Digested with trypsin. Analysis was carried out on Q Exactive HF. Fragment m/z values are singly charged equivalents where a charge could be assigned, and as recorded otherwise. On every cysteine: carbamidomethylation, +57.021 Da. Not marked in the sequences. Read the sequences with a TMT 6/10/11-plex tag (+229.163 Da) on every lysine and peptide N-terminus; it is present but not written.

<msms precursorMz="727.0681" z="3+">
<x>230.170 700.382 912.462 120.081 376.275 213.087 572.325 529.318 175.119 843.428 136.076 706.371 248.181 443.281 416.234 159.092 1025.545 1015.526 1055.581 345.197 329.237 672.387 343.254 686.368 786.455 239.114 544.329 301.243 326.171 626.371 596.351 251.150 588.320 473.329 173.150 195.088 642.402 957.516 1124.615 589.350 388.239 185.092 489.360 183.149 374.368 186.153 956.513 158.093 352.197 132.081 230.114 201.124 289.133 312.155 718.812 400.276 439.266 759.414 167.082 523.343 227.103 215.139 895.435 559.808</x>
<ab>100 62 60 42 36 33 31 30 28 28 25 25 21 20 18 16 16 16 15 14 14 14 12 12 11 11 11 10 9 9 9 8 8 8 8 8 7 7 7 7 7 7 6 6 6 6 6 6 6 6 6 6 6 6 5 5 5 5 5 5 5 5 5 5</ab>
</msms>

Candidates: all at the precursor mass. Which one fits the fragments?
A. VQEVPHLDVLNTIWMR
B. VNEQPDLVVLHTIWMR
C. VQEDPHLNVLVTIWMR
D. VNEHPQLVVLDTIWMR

The answer is VNEQPDLVVLHTIWMR, option B.

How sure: confident, 99%
Assignments:
- 158.09: y1-NH3
- 159.09: imm(W)
- 175.12: y1
- 230.17: cleaved tag
- 289.13: y2-NH3
- 301.24: a1
- 326.17: internal PDL
- 329.24: b1
- 352.20: internal LHT
- 443.28: b2
- 544.33: a3
- 572.33: b3
- 672.39: a4
- 700.38: b4
- 706.37: y5
- 843.43: y6
- 895.44: b6-NH3
- 912.46: b6
- 956.51: y7
- 957.52: y7+i
- 1025.55: b7
- 1055.58: y8
- 1124.62: b8